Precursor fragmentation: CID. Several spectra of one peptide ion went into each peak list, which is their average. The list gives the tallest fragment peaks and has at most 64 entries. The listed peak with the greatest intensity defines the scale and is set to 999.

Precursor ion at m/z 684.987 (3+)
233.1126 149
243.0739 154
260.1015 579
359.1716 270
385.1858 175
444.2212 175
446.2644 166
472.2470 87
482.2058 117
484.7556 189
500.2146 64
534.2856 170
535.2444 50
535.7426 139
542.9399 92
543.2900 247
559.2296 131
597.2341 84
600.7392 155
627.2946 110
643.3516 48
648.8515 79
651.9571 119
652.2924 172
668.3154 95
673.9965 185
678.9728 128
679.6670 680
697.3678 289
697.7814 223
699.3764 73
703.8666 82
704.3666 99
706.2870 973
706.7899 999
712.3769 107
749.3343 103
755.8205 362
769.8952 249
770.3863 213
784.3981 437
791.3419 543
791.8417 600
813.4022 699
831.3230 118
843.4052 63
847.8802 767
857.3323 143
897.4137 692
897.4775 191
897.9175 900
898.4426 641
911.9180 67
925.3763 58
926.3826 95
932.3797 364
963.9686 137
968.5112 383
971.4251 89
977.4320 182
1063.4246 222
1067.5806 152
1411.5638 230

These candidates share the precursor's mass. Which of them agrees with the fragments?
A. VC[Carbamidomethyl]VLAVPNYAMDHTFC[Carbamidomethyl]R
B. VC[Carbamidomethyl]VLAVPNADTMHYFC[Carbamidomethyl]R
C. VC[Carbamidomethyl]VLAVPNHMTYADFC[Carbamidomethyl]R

C: VC[Carbamidomethyl]VLAVPNHMTYADFC[Carbamidomethyl]R. The number of matched b and y ions is 13 for A, 13 for B and 17 for C.

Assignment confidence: 99%
Marked peaks: 482.2058 (y3) | 597.2341 (y4) | 831.3230 (y6) | 932.3797 (y7) | 1063.4246 (y8) | 600.7392 (y9++) | 1411.5638 (y11) | 706.2870 (y11++) | 755.8205 (y12++) | 791.3419 (y13++) | 847.8802 (y14++) | 897.4137 (y15++) | 977.4320 (y16++) | 651.9571 (y16+++) | 260.1015 (b2) | 359.1716 (b3) | 472.2470 (b4) | 543.2900 (b5) | 697.7814 (y11-NH3++) | 678.9728 (parent-H2O+++) | 444.2212 (int(C[Carbamidomethyl]VLA)) | 652.2924 (y16+++ iso1) | 706.7899 (y11++ iso1) | 791.8417 (y13++ iso1) | 897.9175 (y15++ iso1)